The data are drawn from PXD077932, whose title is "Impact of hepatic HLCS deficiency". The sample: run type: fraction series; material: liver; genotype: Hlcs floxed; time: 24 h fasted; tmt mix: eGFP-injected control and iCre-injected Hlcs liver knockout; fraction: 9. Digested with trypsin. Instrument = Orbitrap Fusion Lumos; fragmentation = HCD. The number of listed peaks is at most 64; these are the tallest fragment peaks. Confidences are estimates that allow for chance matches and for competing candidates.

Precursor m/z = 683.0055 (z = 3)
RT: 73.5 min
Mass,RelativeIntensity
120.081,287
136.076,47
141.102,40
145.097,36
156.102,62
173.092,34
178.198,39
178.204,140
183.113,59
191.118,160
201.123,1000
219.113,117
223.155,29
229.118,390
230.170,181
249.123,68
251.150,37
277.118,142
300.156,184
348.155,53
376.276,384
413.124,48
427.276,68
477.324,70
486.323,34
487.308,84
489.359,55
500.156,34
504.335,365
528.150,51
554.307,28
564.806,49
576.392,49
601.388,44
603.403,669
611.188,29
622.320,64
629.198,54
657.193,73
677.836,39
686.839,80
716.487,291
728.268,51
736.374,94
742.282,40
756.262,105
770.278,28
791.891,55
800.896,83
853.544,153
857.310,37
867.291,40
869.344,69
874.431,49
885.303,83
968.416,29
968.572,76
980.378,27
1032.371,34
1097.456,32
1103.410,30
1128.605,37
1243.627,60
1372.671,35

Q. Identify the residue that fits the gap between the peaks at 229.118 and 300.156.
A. The gap equals 71.038 and corresponds to alanine (A), which has a residue mass of 71.037.

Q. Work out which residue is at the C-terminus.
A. K, that is, lysine.

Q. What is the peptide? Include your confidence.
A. DIAFEVEDC[+57.0215]DHIVQK[+229.1629] (prob. 0.99)

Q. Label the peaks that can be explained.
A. 120.08 (F immonium); 191.12 (AF-CO internal); 201.12 (a2+); 219.11 (AF internal); 223.16 (HI-CO internal); 229.12 (b2+); 230.17 (tag ion); 249.12 (FE-CO internal); 251.15 (HI internal); 277.12 (FE internal); 300.16 (b3+); 348.16 (AFE internal); 376.28 (y1+); 413.12 (C[+57.0215]DH internal); 427.28 (y5++); 486.32 (y2-H2O+); 487.31 (y2-NH3+); 504.34 (y2+); 528.15 (DC[+57.0215]DH internal); 564.81 (y7++); 603.40 (y3+); 622.32 (y8++); 677.84 (y9-H2O++); 686.84 (y9++); 716.49 (y4+); 736.37 (y10++); 791.89 (y11-H2O++); 800.90 (y11++); 853.54 (y5+); 874.43 (y12++); 968.57 (y6+); 1128.61 (y7+); 1243.63 (y8+); 1372.67 (y9+)

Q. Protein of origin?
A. 4-hydroxyphenylpyruvate dioxygenase (Hpd, P49429), residues 95 to 109.